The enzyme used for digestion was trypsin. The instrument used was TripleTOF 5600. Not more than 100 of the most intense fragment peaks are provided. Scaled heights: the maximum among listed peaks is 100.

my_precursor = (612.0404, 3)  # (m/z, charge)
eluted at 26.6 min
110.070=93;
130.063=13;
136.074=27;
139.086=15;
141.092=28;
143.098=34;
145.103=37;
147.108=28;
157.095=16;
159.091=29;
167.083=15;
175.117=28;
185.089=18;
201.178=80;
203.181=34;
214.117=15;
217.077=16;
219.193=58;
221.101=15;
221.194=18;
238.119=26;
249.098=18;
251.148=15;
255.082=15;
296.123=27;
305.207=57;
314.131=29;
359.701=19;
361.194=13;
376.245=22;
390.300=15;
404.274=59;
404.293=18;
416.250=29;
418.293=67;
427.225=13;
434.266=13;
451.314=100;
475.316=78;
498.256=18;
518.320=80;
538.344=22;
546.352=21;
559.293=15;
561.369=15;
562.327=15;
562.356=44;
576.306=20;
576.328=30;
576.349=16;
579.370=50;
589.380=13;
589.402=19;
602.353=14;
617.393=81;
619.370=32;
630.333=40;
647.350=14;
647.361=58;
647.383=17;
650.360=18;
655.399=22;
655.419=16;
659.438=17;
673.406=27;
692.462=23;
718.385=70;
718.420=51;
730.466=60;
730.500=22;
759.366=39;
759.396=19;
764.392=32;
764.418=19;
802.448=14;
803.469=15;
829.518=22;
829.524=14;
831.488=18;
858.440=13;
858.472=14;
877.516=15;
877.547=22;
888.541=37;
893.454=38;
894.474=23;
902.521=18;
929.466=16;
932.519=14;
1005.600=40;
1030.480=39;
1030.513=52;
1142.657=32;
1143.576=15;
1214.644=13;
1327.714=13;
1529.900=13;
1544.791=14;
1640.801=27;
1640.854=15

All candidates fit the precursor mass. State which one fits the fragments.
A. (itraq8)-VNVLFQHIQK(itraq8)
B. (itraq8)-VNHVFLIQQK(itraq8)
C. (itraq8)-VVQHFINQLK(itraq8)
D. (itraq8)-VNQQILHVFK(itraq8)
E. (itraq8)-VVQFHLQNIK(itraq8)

Choice A ((itraq8)-VNVLFQHIQK(itraq8)).

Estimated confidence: very high
Ion assignments:
y1 451.314
y2 579.370
y3 692.462
y4 829.518
b1 404.274
b2 518.320
b3 617.393
b4 730.466
b5 877.547
b6 1005.600
b7 1142.657
y2-NH3 562.356
b8-H2O++ 619.370
a3 589.402
immonium H 110.070